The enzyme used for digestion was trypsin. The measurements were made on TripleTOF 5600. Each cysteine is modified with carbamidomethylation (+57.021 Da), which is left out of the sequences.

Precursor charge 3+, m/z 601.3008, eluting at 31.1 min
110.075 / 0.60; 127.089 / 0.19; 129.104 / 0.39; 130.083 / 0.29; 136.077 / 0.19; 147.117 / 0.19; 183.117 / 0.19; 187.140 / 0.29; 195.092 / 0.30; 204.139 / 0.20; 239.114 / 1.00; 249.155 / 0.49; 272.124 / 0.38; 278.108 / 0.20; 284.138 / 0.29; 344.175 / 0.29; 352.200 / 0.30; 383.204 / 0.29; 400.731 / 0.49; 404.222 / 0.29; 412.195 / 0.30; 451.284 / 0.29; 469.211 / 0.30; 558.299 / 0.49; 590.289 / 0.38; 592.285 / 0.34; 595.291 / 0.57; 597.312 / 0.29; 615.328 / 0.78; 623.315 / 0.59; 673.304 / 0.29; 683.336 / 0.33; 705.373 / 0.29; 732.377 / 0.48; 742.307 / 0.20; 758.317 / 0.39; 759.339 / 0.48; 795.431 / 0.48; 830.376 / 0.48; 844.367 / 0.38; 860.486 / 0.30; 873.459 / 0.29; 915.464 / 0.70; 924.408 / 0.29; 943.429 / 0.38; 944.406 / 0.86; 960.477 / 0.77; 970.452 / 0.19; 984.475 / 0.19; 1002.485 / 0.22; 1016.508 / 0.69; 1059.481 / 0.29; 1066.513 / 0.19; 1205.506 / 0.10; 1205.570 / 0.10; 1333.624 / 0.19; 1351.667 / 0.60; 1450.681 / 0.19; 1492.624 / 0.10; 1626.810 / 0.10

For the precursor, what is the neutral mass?
That works out to 1800.881 Da: (m/z − 1.00728) × 3.

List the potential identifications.
HTIVGDYTDGKGPGWAK 99%

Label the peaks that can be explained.
* 136.08 = immonium Y
* 239.11 = b2
* 272.12 = int. VGD
* 352.20 = b3
* 400.73 = y8 2+
* 404.22 = y3
* 412.20 = int. PGWA
* 558.30 = y5
* 590.29 = y11 2+
* 595.29 = p-H2O 3+
* 615.33 = y6
* 623.32 = b6
* 915.46 = y9
* 1016.51 = y10
* 1059.48 = b10
* 1333.62 = y13-H2O
* 1450.68 = y14

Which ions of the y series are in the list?
y3, y5, y6, y8, y9, y10, y11 and y14.